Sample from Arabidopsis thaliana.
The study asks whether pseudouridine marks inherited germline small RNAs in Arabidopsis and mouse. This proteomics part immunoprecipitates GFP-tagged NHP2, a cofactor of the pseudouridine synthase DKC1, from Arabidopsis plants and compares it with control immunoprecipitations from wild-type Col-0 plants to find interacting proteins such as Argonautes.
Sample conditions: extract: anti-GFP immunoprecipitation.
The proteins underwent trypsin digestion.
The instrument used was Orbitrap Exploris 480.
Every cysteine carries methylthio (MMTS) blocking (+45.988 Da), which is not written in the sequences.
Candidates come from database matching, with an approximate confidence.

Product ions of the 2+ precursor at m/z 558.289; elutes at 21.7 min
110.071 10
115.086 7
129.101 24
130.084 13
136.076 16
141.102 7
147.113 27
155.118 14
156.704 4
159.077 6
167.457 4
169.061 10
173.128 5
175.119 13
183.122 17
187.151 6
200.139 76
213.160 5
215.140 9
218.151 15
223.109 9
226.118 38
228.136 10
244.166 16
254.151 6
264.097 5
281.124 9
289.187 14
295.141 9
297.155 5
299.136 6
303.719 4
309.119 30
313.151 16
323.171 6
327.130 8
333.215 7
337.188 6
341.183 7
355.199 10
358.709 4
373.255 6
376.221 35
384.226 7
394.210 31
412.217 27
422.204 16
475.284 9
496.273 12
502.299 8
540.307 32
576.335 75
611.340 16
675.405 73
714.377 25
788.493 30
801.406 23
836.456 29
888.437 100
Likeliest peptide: NISSPDEVVR
Confidence: firm, 99%
Modifications: none
Molecular formula: C46H78N14O18
Explained intensity: 25%
Backbone bonds with an ion: 6 of 9
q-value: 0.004
Identified fragments: y8 at 888.44; a2 at 200.14; y6 at 714.38; y7 at 801.41; y1 at 175.12; b2 at 228.14; y4 at 502.30; y3 at 373.26; b3-H2O at 297.16